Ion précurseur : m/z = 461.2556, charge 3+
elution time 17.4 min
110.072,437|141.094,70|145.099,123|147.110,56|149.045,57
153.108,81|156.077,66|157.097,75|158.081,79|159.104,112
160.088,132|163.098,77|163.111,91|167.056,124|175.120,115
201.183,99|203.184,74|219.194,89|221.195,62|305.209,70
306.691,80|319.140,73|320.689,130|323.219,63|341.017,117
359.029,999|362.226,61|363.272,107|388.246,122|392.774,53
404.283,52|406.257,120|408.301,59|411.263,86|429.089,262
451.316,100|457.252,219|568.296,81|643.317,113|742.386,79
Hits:
1) (+304.21)-TPHVADAPNR, probability 99%
Modified residues: an iTRAQ 8-plex tag on the N-terminus; Molecular formula: C52[13C]7H96N19[15N]O18; Bonds covered: 5 of 9; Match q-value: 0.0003; Organism: Penaeus vannamei; Measured neutral mass: 1380.745 Da; Order not fixed by the main ion series: P2-H3, A5-D6, A7-N9
Assigned peaks: Imm-H (110.072), y1 (175.120), b3 2+ (320.689), b1 (406.257), y4 (457.252), y6 (643.317), y7 (742.386)

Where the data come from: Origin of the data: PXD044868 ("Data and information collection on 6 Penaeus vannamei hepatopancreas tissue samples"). Material from Penaeus vannamei was analysed. Proteolytic enzyme: trypsin. Recorded on Q Exactive HF.